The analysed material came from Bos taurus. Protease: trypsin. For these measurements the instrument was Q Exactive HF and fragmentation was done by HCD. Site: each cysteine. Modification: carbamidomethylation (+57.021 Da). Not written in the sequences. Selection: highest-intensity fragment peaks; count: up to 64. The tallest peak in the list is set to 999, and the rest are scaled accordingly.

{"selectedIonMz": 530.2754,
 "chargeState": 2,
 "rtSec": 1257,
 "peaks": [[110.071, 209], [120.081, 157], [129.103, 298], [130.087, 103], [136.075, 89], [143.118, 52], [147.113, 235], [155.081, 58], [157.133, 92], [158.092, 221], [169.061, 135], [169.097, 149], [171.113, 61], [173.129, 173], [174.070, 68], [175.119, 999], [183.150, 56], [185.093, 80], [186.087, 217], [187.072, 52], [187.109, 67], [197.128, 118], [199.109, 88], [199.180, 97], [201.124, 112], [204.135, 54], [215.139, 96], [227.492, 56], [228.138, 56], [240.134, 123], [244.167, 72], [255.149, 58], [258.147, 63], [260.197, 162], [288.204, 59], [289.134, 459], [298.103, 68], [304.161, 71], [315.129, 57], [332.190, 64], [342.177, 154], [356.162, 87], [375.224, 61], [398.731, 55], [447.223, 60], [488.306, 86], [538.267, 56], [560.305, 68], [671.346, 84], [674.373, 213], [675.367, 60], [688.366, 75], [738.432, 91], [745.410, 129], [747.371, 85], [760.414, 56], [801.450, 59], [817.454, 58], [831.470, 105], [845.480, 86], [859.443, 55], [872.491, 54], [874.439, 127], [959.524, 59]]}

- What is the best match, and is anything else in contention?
  ANEAGELDLK, probable

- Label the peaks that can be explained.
  129.103: y1-H2O
130.087: y1-NH3
147.113: y1
158.092: a2
169.061: b2-NH3
186.087: b2
260.197: y2
298.103: b3-NH3
315.129: b3
375.224: y3
488.306: y4
674.373: y6
745.410: y7